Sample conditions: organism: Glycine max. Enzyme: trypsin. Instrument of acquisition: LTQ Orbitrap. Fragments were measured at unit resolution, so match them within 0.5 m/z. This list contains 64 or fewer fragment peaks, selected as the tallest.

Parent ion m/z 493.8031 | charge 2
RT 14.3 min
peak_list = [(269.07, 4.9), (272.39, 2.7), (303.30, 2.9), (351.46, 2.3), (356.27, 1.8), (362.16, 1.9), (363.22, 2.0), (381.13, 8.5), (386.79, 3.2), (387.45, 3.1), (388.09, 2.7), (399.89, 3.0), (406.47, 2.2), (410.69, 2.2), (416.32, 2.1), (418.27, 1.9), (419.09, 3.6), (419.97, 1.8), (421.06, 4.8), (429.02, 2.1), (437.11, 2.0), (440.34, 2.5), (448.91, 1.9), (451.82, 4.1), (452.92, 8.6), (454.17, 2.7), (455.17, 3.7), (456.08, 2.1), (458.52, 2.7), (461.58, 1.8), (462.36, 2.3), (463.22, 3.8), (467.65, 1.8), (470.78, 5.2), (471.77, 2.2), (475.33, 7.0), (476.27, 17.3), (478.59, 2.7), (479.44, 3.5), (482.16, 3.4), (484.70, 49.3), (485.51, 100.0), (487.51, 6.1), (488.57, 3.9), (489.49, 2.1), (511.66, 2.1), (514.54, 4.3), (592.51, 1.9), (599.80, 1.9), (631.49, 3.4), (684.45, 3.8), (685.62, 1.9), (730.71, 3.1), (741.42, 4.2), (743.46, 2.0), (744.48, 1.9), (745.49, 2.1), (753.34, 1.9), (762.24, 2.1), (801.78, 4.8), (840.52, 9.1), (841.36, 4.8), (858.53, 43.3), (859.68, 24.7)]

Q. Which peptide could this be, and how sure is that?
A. KGAVNTLGVK
Conf.: 99%
Close rivals: -

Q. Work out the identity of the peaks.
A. 303.30 -> y3; 416.32 -> y4; 631.49 -> y6; 858.53 -> y9; 684.45 -> b7; 741.42 -> b8; 840.52 -> b9; 484.70 -> precursor-H2O++; 685.62 -> b7 iso1; 841.36 -> b9 iso1; 859.68 -> y9 iso1

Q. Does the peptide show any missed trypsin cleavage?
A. 1, after K1.

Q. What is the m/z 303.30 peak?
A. For m/z 303.30, the assignment is y3: the last 3 residues (GVK), charge 1+.

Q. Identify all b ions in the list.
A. b7, b8 and b9.